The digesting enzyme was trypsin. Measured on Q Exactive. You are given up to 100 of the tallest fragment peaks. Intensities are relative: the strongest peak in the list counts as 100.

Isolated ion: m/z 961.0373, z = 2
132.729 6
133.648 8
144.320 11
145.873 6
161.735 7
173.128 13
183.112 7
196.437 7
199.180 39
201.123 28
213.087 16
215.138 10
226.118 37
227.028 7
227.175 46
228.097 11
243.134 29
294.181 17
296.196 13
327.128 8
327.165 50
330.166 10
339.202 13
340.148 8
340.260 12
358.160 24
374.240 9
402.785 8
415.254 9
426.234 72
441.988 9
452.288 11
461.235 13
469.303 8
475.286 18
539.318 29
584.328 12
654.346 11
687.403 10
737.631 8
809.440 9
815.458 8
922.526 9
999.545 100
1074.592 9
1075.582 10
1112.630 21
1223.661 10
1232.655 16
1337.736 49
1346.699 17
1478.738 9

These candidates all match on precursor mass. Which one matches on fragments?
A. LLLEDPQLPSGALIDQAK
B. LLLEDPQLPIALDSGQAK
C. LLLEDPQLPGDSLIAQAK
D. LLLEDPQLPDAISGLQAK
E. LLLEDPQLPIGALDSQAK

A, that is, LLLEDPQLPSGALIDQAK.

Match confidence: 0.99
Fragment matches:
461.24,y4
687.40,y6
815.46,y8
999.55,y10
1112.63,y11
1337.74,y13
227.18,b2
340.26,b3
469.30,b4
584.33,b5
809.44,b7
922.53,b8
201.12,y2-NH3
1223.66,y12-NH3
199.18,a2
339.20,int. PQL
340.15,int. LED-H2O
358.16,int. LED
426.23,int. QLPS
539.32,int. PSGALI